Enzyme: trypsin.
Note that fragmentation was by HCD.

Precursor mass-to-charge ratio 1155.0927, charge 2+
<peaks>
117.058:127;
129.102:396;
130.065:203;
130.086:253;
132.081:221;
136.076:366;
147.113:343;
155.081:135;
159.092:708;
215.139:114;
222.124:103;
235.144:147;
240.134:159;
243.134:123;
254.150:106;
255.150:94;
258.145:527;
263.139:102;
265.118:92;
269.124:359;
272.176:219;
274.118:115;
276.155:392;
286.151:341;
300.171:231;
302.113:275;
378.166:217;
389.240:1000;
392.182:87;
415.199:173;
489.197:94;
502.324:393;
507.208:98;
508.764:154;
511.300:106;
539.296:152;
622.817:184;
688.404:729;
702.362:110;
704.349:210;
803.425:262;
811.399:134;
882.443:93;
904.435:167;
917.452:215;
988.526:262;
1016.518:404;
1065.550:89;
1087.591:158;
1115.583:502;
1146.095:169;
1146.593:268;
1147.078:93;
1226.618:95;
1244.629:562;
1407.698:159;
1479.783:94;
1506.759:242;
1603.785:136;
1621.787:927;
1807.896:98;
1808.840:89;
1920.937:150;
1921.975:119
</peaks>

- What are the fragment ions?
  y3 389.24
b14 1621.79
y5 688.40
imm. W 159.09
b11 1244.63
y2-H2O 258.15
b10 1115.58
b9 1016.52
y1-H2O 129.10
y4 502.32
y2 276.16
imm. Y 136.08
b2-NH3 269.12
y1 147.11
b2 286.15
internal DW 302.11
precursor-NH3^2 1146.59
y6 803.43
a9 988.53
y1-NH3 130.09
b13 1506.76
internal WI 300.17
internal WI-CO 272.18
internal YVD 378.17
b8 917.45
b12^2 704.35
b11^2 622.82
internal DWI 415.20
precursor-H2O^2 1146.10
b15^2 904.44
b12 1407.70
a10 1087.59
b9^2 508.76
b5 539.30
b16 1920.94
internal VY-CO 235.14
b14-H2O 1603.79
internal PG 155.08
b14^2 811.40
internal LE 243.13
internal DW-CO 274.12
internal LE-CO 215.14
b6 702.36
a5 511.30
internal PGV 254.15
internal VY 263.14
internal EYVD 507.21
b11-H2O 1226.62
internal YT 265.12
internal VEY 392.18

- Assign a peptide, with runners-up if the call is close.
  ERPGVYTNVVEYVDWILEK
Estimated probability: 0.99

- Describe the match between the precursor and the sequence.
  The expected m/z is 1155.0943, making the error -1.3 ppm.

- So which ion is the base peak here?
  Ion: y3. m/z: 389.240. Corresponds to the last 3 residues (LEK), charge 1+.

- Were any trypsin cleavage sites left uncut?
  Missed sites: 0.